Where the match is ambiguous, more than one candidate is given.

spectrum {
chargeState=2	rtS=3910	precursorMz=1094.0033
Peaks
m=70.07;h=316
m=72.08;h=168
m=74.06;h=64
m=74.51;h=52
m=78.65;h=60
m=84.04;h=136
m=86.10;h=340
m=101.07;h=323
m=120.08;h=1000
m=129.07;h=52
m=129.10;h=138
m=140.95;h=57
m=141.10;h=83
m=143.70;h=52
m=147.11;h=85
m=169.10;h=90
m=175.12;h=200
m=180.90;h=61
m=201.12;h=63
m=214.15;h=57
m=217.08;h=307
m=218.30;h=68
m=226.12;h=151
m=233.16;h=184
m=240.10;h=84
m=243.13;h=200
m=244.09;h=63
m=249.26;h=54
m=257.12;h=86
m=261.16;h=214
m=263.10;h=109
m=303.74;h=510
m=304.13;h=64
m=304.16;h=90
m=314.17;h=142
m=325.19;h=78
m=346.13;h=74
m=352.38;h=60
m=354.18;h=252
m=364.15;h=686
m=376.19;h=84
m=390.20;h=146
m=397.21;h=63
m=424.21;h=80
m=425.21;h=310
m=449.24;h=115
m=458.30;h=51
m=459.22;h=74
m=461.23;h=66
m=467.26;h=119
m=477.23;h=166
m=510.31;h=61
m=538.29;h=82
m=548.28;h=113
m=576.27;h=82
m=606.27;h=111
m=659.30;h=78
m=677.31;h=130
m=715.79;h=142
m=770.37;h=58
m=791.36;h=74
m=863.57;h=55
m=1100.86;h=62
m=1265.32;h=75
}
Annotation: y1+ +R at 175.12; y2+ +E at 304.16; y4+ +MI at 548.28; b2+ +TD at 217.08; b3+ +F at 364.15; b4+ +L at 477.23; b5+ +E at 606.27; b6+ +A at 677.31; b4-H2O+ at 459.22; b6-H2O+ at 659.30; a1+ at 74.06; a4+ at 449.24; FL-CO internal at 233.16; LE internal at 243.13; GGE internal at 244.09; FL internal at 261.16; DF internal at 263.10; LEA internal at 314.17; PVQ internal at 325.19; DFL internal at 376.19; FLE internal at 390.20; imm P at 70.07; imm V at 72.08; imm E-H2O at 84.04; imm L/I at 86.10; imm Q at 101.07; imm F at 120.08
Putative peptide: TDFLEAMTPVQYGGEMIER (confidence 0.90)
PTMs: none
Mass error: -4.7 ppm
Share of listed intensity explained: 61%
Order taken from the database: T1-D2, M7-E15, M16-I17

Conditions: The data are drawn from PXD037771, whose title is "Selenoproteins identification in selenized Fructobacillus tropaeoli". Sample origin: Fructobacillus tropaeoli. Enzymatic digestion was performed using trypsin. Spectra were recorded on Q Exactive HF using HCD fragmentation.